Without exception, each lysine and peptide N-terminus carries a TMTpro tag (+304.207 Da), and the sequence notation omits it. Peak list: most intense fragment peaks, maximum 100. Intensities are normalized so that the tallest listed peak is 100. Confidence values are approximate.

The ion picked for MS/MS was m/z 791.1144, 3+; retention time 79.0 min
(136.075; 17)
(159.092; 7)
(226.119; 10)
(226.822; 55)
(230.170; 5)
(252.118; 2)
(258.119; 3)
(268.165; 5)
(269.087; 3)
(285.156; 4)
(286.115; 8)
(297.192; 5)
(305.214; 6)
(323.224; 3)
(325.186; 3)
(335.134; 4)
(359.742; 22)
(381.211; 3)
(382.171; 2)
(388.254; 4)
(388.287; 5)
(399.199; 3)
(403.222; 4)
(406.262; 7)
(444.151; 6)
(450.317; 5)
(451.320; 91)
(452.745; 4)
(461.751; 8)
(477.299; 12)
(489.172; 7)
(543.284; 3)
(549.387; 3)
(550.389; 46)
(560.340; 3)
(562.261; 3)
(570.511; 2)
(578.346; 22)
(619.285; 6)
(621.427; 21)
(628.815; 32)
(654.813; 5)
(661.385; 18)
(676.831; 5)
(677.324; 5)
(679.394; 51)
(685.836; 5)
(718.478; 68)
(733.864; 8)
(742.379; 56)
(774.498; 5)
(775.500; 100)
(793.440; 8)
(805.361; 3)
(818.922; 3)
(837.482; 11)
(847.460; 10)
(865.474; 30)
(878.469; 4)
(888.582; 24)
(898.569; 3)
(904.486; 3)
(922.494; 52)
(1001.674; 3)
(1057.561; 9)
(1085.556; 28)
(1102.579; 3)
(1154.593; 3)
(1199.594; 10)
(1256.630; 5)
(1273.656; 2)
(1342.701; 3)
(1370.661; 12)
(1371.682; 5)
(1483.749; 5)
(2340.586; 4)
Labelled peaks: 136.08 is imm. Y | 159.09 is imm. W | 226.12 is internal GPA | 268.17 is internal LGP | 285.16 is internal GNL | 286.12 is internal NGN | 305.21 is whole tag | 325.19 is internal GPAV | 335.13 is internal GYN | 359.74 is y4²⁺ | 388.25 is y5²⁺ | 399.20 is internal NGNL | 406.26 is b1 | 451.32 is y1 | 477.30 is b2 | 550.39 is y2 | 560.34 is b3-H2O | 578.35 is b3 | 621.43 is y3 | 661.39 is b4-H2O | 679.39 is b4 | 718.48 is y4 | 775.50 is y5 | 837.48 is a5 | 847.46 is b5-H2O | 865.47 is b5 | 888.58 is y6 | 904.49 is b6-H2O | 922.49 is b6 | 1001.67 is y7 | 1057.56 is a7 | 1085.56 is b7 | 1199.59 is b8 | 1256.63 is b9 | 1370.66 is b10 | 1483.75 is b11
Assignment: TATTWGYNGNLLGPAVK
Posterior probability: 99%
Error: +0.9 ppm | Intensity explained: 71% | Stretches of unproven order: none

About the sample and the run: The protease here was trypsin. Data were collected on Orbitrap Fusion Lumos.